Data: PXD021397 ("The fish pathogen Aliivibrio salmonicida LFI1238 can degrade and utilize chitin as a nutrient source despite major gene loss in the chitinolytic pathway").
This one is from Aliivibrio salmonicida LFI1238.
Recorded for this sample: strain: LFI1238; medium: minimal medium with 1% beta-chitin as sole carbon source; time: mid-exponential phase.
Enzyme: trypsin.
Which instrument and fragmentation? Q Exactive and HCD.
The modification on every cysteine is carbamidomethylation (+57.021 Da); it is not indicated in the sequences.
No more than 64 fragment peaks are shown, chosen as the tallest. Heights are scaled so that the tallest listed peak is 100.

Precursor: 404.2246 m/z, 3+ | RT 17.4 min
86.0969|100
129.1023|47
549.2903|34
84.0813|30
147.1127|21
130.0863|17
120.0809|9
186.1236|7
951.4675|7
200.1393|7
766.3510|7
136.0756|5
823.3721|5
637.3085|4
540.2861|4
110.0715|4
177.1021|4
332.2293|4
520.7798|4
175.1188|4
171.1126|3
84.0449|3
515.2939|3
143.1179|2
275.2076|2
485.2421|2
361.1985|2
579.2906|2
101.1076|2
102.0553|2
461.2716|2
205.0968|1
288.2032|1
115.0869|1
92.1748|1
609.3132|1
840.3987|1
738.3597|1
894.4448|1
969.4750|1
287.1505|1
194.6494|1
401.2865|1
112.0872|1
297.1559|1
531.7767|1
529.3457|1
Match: IGFRFEEGKK
Match probability: 99%
Modified residues: none
Calculated monoisotopic mass: 1209.6506 Da
Precursor mass error: +1.1 ppm
Bonds covered: 6 of 9
From protein: Large ribosomal subunit protein uL24 (rplX, B6EPT6)
Taxon: Aliivibrio salmonicida
Measured neutral mass: 1209.652 Da
Stretches of unproven order: F3-E6
Annotation:
| m/z | ion |
|---|---|
| 147.1127 | y1 |
| 275.2076 | y2 |
| 332.2293 | y3 |
| 461.2716 | y4 |
| 520.7798 | y8^2 |
| 549.2903 | y9^2 |
| 171.1126 | b2 |
| 129.1023 | y1-H2O |
| 130.0863 | y1-NH3 |
| 287.1505 | y5-NH3^2 |
| 540.2861 | y9-H2O^2 |
| 143.1179 | a2 |
| 177.1021 | internal-GF-CO |
| 186.1236 | internal-GK |
| 205.0968 | internal-GF |
| 361.1985 | internal-GFR |
| 84.0449 | immonium E-H2O |
| 84.0813 | immonium K-NH3 |
| 86.0969 | immonium L/I |
| 101.1076 | immonium K |
| 102.0553 | immonium E |
| 112.0872 | immonium R-NH3 |
| 120.0809 | immonium F |